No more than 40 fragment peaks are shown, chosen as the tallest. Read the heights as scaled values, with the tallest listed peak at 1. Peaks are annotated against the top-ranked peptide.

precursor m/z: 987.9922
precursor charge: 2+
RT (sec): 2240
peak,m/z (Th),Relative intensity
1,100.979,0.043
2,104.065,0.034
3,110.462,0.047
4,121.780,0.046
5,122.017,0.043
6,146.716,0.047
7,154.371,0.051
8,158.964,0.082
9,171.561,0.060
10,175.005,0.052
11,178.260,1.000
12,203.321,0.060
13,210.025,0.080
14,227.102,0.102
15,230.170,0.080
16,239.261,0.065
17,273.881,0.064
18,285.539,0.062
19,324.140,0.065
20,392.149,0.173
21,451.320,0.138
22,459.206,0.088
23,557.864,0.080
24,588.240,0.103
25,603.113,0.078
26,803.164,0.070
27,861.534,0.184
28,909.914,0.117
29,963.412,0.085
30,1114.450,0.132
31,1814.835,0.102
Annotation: y1 451.32, b3 459.21, b4 588.24, y5 861.53, b9 1114.45
Leading candidate: (ac)-MEREPENGEPAEIK(tmtpro) (probable)
Elemental formula: C77[13C]7H136N20[15N]2O30S
Calculated mass: 1973.9689 Da
Bonds covered: 4 of 13
Protein's organism: Mus musculus
Order taken from the database: M1-R3, P5-E9, P10-I13

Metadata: The biological source of the sample is Mus musculus. Conditions of this sample: material: heart. Digestion of the proteins employed trypsin. Measured on Orbitrap Fusion Lumos (HCD).